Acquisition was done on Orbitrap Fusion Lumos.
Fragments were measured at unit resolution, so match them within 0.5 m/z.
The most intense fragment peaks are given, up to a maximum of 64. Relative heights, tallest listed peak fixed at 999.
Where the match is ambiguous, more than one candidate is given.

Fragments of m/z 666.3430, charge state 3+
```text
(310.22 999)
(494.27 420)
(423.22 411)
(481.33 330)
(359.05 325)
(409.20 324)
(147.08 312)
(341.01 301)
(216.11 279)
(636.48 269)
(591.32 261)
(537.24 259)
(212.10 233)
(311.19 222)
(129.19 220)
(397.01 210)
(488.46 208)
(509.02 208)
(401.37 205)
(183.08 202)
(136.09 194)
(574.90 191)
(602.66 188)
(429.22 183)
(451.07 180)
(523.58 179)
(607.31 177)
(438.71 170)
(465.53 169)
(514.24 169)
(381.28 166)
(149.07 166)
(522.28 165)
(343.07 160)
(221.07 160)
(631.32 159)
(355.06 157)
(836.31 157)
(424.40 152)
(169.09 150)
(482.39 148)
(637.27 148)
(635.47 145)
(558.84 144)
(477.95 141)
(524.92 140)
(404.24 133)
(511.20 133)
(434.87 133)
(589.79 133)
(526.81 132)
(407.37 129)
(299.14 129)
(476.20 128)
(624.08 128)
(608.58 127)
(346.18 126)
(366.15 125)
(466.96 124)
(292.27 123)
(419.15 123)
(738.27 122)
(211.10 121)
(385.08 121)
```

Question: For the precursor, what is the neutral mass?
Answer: The neutral mass is 1996.007 Da, from (m/z − 1.00728) × 3.

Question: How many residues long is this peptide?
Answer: Residues: 17.

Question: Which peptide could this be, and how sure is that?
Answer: VPIVINPNAY(+79.97)DNLAIYK
Confidence: 0.99

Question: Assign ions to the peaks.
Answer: 310.22 (b3 or y2) | 494.27 (y4) | 423.22 (y3) | 409.20 (b4) | 147.08 (y1) | 636.48 (b6) | 136.09 (imm(Y)) | 607.31 (y5) | 381.28 (a4) | 522.28 (b5) | 169.09 (a2) | 738.27 (y12²⁺)

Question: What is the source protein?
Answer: Inactive tyrosine-protein kinase PEAK1 (Peak1, Q69Z38), residues 623 to 639.

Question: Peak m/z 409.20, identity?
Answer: That's b4 at m/z 409.20, in other words the first 4 residues (VPIV), charge 1+.

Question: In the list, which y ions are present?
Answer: y1, y3, y4, y5 and y12.